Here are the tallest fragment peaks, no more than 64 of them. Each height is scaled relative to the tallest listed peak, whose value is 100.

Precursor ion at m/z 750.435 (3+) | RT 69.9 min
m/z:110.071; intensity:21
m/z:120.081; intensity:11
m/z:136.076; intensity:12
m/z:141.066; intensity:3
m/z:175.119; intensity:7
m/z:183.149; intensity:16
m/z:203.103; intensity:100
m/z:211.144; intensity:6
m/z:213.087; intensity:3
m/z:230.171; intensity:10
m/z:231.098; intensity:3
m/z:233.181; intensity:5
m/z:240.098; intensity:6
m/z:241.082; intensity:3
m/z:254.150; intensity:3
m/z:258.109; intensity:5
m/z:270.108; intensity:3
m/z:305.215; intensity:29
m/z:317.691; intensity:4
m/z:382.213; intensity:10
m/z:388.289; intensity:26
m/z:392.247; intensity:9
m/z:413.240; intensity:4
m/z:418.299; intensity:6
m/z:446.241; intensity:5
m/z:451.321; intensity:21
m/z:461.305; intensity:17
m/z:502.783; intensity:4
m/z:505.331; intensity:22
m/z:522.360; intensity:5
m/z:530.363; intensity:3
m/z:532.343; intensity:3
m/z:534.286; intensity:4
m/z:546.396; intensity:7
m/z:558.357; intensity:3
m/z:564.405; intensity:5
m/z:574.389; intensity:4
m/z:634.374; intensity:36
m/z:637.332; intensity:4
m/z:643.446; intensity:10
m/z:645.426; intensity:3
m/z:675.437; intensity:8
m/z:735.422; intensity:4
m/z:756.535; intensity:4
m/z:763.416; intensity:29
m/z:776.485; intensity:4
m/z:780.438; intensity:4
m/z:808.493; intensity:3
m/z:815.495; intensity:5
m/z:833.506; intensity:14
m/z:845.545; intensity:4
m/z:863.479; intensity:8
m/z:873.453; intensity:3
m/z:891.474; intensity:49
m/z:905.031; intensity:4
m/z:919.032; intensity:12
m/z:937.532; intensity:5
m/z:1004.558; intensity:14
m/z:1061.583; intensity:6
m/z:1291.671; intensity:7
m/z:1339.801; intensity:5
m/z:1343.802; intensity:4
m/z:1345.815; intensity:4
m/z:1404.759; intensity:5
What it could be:
1. (tmtpro)-SIEEQLGTEIK(tmtpro)PIPS, 99%
PTMs: a TMTpro tag on the N-terminus and a TMTpro tag on K11 | Calculated monoisotopic mass: 2248.2812 Da | Intensity explained: 62% | Cleavages seen: 11 of 14 | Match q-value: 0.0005 | Precursor neutral mass: 2248.283 Da
Identified fragments:
- 203.103: y2
- 413.240: y4
- 845.545: y5
- 392.247: b1
- 505.331: b2
- 634.374: b3
- 763.416: b4
- 891.474: b5
- 1004.558: b6
- 1061.583: b7
- 1291.671: b9
- 1404.759: b10
- 919.032: b11(2+)
- 735.422: a4
- 863.479: a5
- 183.149: int. PI-28
- 211.144: int. PI
- 213.087: int. TE-18
- 231.098: int. TE
- 240.098: int. EQ-18
- 258.109: int. EQ
- 530.363: int. K(tmtpro)P
- 546.396: int. IK(tmtpro)
- 643.446: int. IK(tmtpro)P
- 675.437: int. EIK(tmtpro)
- 756.535: int. IK(tmtpro)PI
- 776.485: int. TEIK(tmtpro)
- 305.215: whole tag

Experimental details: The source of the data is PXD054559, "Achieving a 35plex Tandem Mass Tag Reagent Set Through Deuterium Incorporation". The specimen is from Homo sapiens. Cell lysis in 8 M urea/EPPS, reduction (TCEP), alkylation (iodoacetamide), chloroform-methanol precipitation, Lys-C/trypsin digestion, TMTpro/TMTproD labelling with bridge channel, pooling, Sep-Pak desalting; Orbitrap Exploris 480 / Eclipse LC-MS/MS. Conditions of this sample: material: cells. enzyme=trypsin. Peptides were fragmented with HCD.